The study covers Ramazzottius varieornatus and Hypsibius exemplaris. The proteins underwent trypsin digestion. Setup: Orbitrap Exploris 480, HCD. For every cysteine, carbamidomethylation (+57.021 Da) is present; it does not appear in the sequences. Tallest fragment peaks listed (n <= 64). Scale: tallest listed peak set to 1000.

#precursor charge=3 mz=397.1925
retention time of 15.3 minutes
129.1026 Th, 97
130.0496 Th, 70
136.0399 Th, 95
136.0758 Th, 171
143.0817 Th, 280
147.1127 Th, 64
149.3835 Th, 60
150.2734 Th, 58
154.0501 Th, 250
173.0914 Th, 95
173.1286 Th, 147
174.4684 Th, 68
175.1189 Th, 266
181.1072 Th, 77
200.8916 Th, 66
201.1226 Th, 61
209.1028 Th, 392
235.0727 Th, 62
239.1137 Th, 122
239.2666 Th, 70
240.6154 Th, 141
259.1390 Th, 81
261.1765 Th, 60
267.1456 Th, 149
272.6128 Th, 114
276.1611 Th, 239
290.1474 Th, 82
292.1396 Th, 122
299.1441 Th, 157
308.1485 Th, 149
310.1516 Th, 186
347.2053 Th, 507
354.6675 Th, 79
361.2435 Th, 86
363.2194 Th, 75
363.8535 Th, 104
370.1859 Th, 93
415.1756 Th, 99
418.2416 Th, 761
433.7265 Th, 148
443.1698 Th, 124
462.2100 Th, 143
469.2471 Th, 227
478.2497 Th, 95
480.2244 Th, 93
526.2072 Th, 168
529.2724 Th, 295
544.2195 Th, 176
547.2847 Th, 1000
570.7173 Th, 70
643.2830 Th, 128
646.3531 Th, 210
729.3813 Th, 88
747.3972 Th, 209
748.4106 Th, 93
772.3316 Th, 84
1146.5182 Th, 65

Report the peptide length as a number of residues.
Number of residues: 11.

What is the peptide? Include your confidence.
SM[Oxidation]AHTVEAATR [almost certain, 99%]

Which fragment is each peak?
- y1, 175.12
- y2, 276.16
- y3, 347.21
- y4, 418.24
- y5, 547.28
- y6, 646.35
- y7, 747.40
- y9^2+, 478.25
- b2, 235.07
- b4, 443.17
- b5, 544.22
- b5^2+, 272.61
- b6, 643.28
- b7, 772.33
- y2-NH3, 259.14
- y5-H2O, 529.27
- y7-H2O, 729.38
- y8-H2O^2+, 433.73
- y9-H2O^2+, 469.25
- b5-H2O, 526.21
- a4, 415.18
- int(AA), 143.08
- int(AT), 173.09
- int(TV-CO), 173.13
- int(AH-CO), 181.11
- int(TV), 201.12
- int(AH), 209.10
- int(HT), 239.11
- int(AHT-H2O), 292.14
- int(AHT), 310.15

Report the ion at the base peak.
m/z 547.2847, ion y5, the last 5 residues (EAATR), charge 1+.

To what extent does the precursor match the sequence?
m/z (calc) = 397.1925; error = 0.0 ppm.

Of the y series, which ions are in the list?
y1, y2, y3, y4, y5, y6, y7 and y9.